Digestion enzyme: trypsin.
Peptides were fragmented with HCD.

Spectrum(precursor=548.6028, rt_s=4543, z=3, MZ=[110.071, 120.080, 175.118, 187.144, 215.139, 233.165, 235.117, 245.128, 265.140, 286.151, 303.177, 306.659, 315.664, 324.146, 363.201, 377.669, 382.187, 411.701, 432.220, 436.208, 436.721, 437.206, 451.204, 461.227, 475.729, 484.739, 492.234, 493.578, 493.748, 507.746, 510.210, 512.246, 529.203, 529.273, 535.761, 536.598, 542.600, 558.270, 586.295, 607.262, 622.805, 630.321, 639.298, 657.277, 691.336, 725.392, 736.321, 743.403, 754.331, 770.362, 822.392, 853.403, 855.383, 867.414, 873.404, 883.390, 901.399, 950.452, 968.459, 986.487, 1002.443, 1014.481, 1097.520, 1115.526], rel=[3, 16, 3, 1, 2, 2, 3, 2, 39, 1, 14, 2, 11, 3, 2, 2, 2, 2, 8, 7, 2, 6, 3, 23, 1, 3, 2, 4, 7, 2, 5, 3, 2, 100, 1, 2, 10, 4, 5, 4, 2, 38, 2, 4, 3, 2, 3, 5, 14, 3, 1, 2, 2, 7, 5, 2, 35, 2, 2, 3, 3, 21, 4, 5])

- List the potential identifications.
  {"FPHWADFLTPEQR": 0.99}

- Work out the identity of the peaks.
  175.118: y1
303.177: y2
432.220: y3
529.273: y4
265.140: y4^2
630.321: y5
315.664: y5^2
743.403: y6
245.128: b2
382.187: b3
639.298: b5
754.331: b6
377.669: b6^2
901.399: b7
451.204: b7^2
1014.481: b8
507.746: b8^2
1115.526: b9
558.270: b9^2
286.151: y2-NH3
512.246: y4-NH3
306.659: y5-H2O^2
725.392: y6-H2O
363.201: y6-H2O^2
622.805: y10-H2O^2
691.336: y11-H2O^2
736.321: b6-H2O
883.390: b7-H2O
1097.520: b9-H2O
873.404: a7
986.487: a8
542.600: prec-H2O^3
187.144: int(LT-CO)
215.139: int(LT)
235.117: int(PH)
324.146: int(HW)
492.234: int(PHWA)
510.210: int(HWAD)
607.262: int(PHWAD)
110.071: H immonium
120.080: F immonium